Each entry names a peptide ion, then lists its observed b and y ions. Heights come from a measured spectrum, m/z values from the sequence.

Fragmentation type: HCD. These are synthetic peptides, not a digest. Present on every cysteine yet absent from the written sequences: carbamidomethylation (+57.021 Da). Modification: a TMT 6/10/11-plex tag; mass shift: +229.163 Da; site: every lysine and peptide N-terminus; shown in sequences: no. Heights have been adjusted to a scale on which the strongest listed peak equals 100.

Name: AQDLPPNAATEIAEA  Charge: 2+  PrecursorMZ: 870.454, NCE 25
219.10 4 y2
290.13 3 y3
301.21 2 b1
403.22 5 y4
544.29 10 b3
657.38 100 b4
754.43 7 b5
965.53 8 b7
1036.56 11 b8
1083.53 15 y11
1107.60 19 b9
1208.65 5 b10
1337.69 15 b11

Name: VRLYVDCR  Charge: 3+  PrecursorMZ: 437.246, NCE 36
175.12 12 y1
243.17 15 b2++
299.72 2 b3++
329.24 7 b1
335.15 100 y2
381.25 8 b4++
430.78 6 b5++
450.18 14 y3
488.29 61 b6++
491.25 1 y7++
549.24 14 y4
568.31 3 b7++
712.31 10 y5
761.49 2 b4
825.39 5 y6

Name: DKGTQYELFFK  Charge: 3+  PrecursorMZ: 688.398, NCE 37
345.20 15 b1
351.73 4 b2++
376.28 35 y1
380.24 4 b3++
430.77 12 b4++
494.80 48 b5++
523.34 49 y2
576.33 30 b6++
640.85 100 b7++
670.41 44 y3
697.39 37 b8++
702.46 2 b2
759.48 2 b3
770.92 11 b9++
783.50 22 y4
844.46 2 b10++
860.00 8 y10++
912.54 10 y5
988.58 5 b5
1075.60 6 y6
1151.65 2 b6
1203.66 1 y7
1280.69 5 b7
1361.73 1 y9
1393.77 3 b8
1540.84 1 b9

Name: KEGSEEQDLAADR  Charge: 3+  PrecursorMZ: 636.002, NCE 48
175.12 100 y1
290.15 6 y2
294.22 5 b1++
358.74 11 b2++
361.18 7 y3
387.25 6 b3++
430.77 8 b4++
432.22 13 y4
495.29 19 b5++
545.30 42 y5
559.81 15 b6++
587.43 2 b1
623.84 6 b7++
660.33 5 y6
681.35 32 b8++
716.47 2 b2
788.39 4 y7
917.43 3 y8
989.57 1 b5
1046.47 1 y9
1118.61 1 b6
1190.53 3 y11
1319.57 1 y12

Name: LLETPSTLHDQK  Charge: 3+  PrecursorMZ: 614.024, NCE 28
343.25 14 b1
376.28 25 y1
378.71 100 y4++
435.26 18 y5++
456.34 6 b2
485.78 8 y6++
504.33 44 y2
577.82 16 y8++
585.38 21 b3
611.36 49 b9++
619.36 88 y3
628.35 13 y9++
668.87 38 b10++
686.43 44 b4
732.90 11 b11++
756.42 48 y4
869.50 6 y5
870.51 14 b6
971.56 33 b7
1084.65 42 b8

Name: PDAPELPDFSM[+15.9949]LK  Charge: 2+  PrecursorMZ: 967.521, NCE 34
376.28 26 y1
442.25 100 b2
489.36 9 y2
513.29 45 b3
541.79 1 y7++
610.34 2 b4
636.40 3 y3
711.38 4 y10++
723.43 2 y4
739.38 20 b5
852.47 24 b6
870.50 9 y5
949.52 1 b7
1064.55 11 b8
1082.58 8 y7
1195.66 2 y8
1211.61 1 b9
1298.65 1 b10
1421.75 3 y10
1492.79 2 y11

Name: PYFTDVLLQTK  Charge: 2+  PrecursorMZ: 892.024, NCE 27
327.22 3 b1
376.28 57 y1
477.32 70 y2
490.29 42 b2
605.38 60 y3
637.35 41 b3
718.47 42 y4
738.40 20 b4
831.55 37 y5
853.43 100 b5
930.62 78 y6
952.50 32 b6
1045.65 15 y7
1065.58 23 b7
1146.69 22 y8
1178.67 22 b8
1293.76 12 y9
1306.72 18 b9
1407.77 6 b10
1456.82 4 y10

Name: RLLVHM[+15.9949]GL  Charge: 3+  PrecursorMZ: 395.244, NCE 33
132.10 10 y1
189.12 9 y2
193.64 2 b1++
250.18 1 b2++
306.72 5 b3++
336.16 3 y3
356.26 24 b4++
386.27 2 b1
424.79 100 b5++
498.30 3 b6++
526.82 3 b7++
612.44 3 b3
711.51 10 b4

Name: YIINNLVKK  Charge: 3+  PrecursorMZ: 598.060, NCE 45
367.27 3 y2++
376.28 41 y1
393.23 100 b1
416.80 4 y3++
473.35 4 y4++
506.32 68 b2
530.37 3 y5++
587.39 7 y6++
619.40 31 b3
643.93 5 y7++
700.47 3 y8++
708.95 1 b8++
733.44 22 b4
832.60 12 y3
847.49 32 b5
945.69 4 y4
960.57 15 b6
1059.64 9 b7
1173.77 5 y6
1286.86 2 y7

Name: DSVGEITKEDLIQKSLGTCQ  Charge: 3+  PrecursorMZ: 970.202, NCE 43
147.08 11 y1
307.11 21 y2
345.20 96 b1
408.15 2 y3
432.23 80 b2
531.30 37 b3
588.32 36 b4
644.88 7 b8++
709.40 10 b9++
717.36 86 b5
766.91 100 b10++
823.46 15 b11++
830.45 27 b6
880.00 10 b12++
931.49 9 b7
944.03 5 b13++
1022.55 12 y7
1150.61 6 y8
1189.65 3 y17++
1491.80 3 y11
1532.82 6 b10

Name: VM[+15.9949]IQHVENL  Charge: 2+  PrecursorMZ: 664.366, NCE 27
132.10 2 y1
246.14 10 y2
329.24 3 b1
375.19 8 y3
427.74 90 b5++
474.26 5 y4
476.27 3 b2
477.28 68 b6++
541.80 100 b7++
589.36 5 b3
598.82 62 b8++
611.31 10 y5
717.42 19 b4
739.37 1 y6
854.48 12 b5
953.54 8 b6
1082.59 1 b7

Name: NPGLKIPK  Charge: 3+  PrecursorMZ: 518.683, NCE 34
344.21 48 b1
376.28 6 y1
441.27 1 b2
472.34 8 y4++
473.33 54 y2
484.82 28 b5++
498.29 2 b3
528.88 5 y5++
541.36 44 b6++
557.39 6 y6++
586.41 7 y3
605.92 100 y7++
611.37 3 b4
1081.71 1 b6

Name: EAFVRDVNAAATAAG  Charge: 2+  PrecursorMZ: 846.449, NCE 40
147.08 29 y2
218.11 8 y3
319.16 3 y4
359.21 56 b1
430.25 39 b2
523.80 5 b7++
577.32 62 b3
580.82 53 b8++
616.34 62 b9++
651.85 100 b10++
676.39 57 b4
687.37 57 b11++
737.90 29 b12++
773.41 8 b13++
808.93 2 b14++
832.49 5 b5
947.51 8 b6
1016.51 2 y11
1115.58 6 y12
1160.63 8 b8
1231.66 6 b9
1262.65 2 y13
1302.70 9 b10
1333.69 6 y14
1373.74 4 b11

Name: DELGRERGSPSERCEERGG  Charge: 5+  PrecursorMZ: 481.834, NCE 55
133.06 13 y2
289.16 20 y3
345.20 100 b1
362.53 3 b7+++
381.54 2 b8+++
400.73 5 b5++
410.55 1 b9+++
418.20 20 y4
432.19 3 y7++
474.24 34 b2
540.23 2 y9++
547.25 8 y5
571.81 1 b8++
587.32 4 b3
588.76 2 y10++
644.35 3 b4
707.28 7 y6